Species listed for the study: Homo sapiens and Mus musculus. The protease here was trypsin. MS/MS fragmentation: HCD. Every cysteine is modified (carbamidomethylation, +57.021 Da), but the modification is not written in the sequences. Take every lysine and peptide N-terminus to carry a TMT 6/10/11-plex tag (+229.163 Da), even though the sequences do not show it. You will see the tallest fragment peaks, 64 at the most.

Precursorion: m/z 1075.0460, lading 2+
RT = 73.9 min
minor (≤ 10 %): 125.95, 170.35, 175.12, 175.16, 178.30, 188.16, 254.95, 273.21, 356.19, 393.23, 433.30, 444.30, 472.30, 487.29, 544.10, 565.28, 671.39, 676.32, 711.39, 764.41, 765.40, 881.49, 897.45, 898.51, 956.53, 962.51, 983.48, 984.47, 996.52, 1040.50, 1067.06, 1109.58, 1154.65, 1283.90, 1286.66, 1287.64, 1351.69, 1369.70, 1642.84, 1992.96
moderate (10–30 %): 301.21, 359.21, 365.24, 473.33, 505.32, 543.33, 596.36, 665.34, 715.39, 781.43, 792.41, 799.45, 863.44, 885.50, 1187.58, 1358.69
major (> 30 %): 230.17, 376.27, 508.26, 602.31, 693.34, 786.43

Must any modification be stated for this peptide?
Yes, modified as follows: deamidation on Q13.

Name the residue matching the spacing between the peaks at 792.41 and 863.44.
That is a gap of 71.03, so it matches alanine (A) (residue mass 71.04).

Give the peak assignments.
y1+ +K = 376.27; y2+ +E = 505.32; y4+ +FQ[Deamidated] = 781.43; y6+ +SD = 983.48; y7+ +G = 1040.50; y8+ +F = 1187.58; b1+ +Y = 393.23; b2+ +D = 508.26; b3+ +G = 565.28; b4+ +Q = 693.34; b5+ +V = 792.41; b6+ +A = 863.44; b7+ +V = 962.51; b8+ +F = 1109.58; y4-NH3+ = 764.41; a1+ = 365.24; a4+ = 665.34; internal-GQVA = 356.19; cleaved tag = 230.17

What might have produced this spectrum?
YDGQVAVFGSDFQ[Deamidated]EK
Confidence in the match: confident, 98%
Other contenders: none

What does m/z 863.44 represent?
At m/z 863.44 the ion is b6+, which denotes the first 6 residues (YDGQVA), charge 1+.